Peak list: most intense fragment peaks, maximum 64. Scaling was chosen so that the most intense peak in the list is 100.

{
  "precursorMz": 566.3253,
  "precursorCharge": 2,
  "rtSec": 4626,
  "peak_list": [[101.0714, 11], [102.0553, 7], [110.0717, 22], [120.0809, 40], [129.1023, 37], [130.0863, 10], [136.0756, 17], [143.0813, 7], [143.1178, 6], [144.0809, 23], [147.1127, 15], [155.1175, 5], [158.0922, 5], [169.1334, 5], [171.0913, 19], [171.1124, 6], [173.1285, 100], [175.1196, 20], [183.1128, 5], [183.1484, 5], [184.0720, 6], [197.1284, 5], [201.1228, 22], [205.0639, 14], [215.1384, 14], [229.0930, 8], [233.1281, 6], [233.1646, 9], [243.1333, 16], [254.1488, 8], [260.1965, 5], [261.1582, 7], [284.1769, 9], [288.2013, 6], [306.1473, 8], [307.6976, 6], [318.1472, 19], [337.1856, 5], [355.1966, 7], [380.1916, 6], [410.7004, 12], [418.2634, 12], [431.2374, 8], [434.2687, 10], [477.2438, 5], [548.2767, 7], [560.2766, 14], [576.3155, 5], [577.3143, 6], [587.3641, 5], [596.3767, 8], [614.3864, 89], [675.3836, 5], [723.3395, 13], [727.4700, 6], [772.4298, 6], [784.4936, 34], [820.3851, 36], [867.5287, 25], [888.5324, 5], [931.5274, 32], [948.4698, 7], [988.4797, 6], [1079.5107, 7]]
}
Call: TVM[+15.9949]GLPVGTLK
Match confidence: 99%
Chemical formula: C50H90N12O15S
Share of listed intensity explained: 48%
Cleavages seen: 7 of 10
Protein match: Ectonucleoside triphosphate diphosphohydrolase 2 (Entpd2, O55026)
Location: 357-367
Measured neutral mass: 1130.636 Da
Assigned peaks:
m/z 129.10: y1-H2O
m/z 130.09: y1-NH3
m/z 147.11: y1
m/z 173.13: a2
m/z 183.11: b2-H2O
m/z 201.12: b2
m/z 254.15: int PVG
m/z 260.20: y2
m/z 307.70: y6²⁺
m/z 318.15: int M[+15.9949]GL
m/z 355.20: int PVGT
m/z 418.26: y4
m/z 596.38: y6-H2O
m/z 614.39: y6
m/z 727.47: y7
m/z 784.49: y8
m/z 867.53: y9-CH4SO
m/z 931.53: y9

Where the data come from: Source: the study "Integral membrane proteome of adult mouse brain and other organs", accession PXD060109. This sample is of Mus musculus origin. Recorded for this sample: genotype: wild type; material: heart; extract: integral membrane fraction (carbonate-extracted); time: adult. Cleaved with trypsin.